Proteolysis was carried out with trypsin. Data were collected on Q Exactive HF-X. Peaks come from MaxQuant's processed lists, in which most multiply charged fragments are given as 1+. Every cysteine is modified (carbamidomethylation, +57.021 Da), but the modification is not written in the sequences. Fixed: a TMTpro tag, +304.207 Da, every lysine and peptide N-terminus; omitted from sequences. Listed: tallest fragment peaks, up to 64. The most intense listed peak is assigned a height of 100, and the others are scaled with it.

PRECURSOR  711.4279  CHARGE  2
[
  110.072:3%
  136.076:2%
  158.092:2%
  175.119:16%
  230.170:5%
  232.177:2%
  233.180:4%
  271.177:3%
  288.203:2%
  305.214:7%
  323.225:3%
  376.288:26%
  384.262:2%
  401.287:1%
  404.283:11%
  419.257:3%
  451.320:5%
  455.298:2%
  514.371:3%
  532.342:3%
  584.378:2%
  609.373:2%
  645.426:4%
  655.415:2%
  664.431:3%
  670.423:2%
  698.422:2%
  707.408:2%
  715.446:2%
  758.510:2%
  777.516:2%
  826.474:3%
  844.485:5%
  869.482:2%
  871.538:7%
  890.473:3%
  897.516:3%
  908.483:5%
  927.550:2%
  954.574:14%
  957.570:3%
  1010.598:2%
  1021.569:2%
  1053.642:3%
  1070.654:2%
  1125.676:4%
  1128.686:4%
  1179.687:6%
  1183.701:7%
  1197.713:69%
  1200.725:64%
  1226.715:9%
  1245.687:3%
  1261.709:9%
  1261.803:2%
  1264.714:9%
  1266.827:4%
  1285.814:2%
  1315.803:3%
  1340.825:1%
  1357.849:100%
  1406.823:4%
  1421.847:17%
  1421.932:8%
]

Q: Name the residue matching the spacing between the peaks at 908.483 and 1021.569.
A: Here the gap is 113.086, a match for leucine or isoleucine (L/I) with its residue mass of 113.084.

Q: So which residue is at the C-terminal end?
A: R, that is, arginine.

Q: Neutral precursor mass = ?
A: 1420.841 Da; that is (m/z − 1.00728) times 2.

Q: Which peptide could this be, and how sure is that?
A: VM[Oxidation]GVNSLILR (0.99)

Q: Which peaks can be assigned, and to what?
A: a(1) (376.29) | prec (1421.85) | y(1) (175.12) | y(9)-CH4SO (954.57) | b(1) (404.28) | y(8) (871.54) | cleaved tag (305.21) | b(6)-CH4SO (844.49) | b(6) (908.48) | b(7)-CH4SO (957.57) | y(2)-NH3 (271.18) | b(6)-H2O (890.47) | y(4) (514.37) | b(8)-CH4SO (1070.65) | y(2) (288.20) | y(5)-NH3 (584.38) | y(6) (715.45) | b(7) (1021.57) | b(4) (707.41) | y(1)-NH3 (158.09) | y(6)-NH3 (698.42) | y(3)-NH3 (384.26) | y(3) (401.29)

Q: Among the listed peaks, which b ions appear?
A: b1, b4, b6 and b7.

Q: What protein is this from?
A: Ubiquinol-cytochrome-c reductase complex assembly factor 1 (LOC103065509, A0A9F2R7V4), residues 70 to 79.